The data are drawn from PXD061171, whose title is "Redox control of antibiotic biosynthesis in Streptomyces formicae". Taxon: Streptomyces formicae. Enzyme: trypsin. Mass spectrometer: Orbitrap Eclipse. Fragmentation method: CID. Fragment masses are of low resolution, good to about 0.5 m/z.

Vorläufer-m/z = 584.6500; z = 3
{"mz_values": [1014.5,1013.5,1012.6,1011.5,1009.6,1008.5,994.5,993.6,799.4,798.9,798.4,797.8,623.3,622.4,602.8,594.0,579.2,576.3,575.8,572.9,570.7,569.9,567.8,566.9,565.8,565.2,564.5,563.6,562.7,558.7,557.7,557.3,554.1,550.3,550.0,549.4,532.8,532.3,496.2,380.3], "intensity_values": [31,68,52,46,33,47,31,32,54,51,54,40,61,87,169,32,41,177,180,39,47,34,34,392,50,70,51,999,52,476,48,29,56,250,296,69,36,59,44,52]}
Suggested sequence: [TMTpro]-NAM[Oxidation]AGLDHGGGK[TMTpro] [0.90]
Mods: a TMTpro tag on the N-terminus, oxidation on M3 and a TMTpro tag on K12
Chemical formula: C61[13C]14H124N18[15N]4O23S
Calculated mass: 1750.9281 Da
Explained intensity: 14%
Bond coverage: 3 of 11
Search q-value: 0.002
Measured neutral mass: 1750.928 Da
Stretches of unproven order: N1-M3, A4-D7, G9-K12
Peak annotations: [(558.7, "y9(2+)"), (622.4, "y4"), (565.8, "b8(2+)"), (993.6, "b7")]